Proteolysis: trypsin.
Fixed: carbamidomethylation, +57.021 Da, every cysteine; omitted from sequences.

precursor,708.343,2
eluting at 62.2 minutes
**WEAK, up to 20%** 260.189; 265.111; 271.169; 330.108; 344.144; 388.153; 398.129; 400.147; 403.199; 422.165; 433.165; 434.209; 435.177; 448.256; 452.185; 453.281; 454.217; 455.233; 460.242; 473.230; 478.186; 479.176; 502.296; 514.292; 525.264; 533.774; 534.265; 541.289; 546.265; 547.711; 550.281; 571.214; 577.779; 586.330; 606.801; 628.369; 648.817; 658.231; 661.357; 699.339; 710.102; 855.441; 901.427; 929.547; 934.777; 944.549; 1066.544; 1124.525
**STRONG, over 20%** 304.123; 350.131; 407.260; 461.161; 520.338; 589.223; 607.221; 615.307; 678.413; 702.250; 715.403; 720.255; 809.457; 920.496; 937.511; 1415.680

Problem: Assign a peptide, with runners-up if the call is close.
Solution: EGYEQMSALFLK
Conf.: almost certain

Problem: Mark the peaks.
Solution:
260.19 y2
350.13 b3
403.20 internal MSAL
407.26 y3
461.16 b4-H2O
478.19 internal GYEQ
479.18 b4
520.34 y4
525.26 y9-NH3++
533.77 y9++
589.22 b5-H2O
606.80 y10-NH3++
607.22 b5
615.31 y10++
678.41 y6
699.34 p-H2O++
720.26 b6-H2O
809.46 y7
920.50 y8-NH3
937.51 y8
1066.54 y9
1415.68 p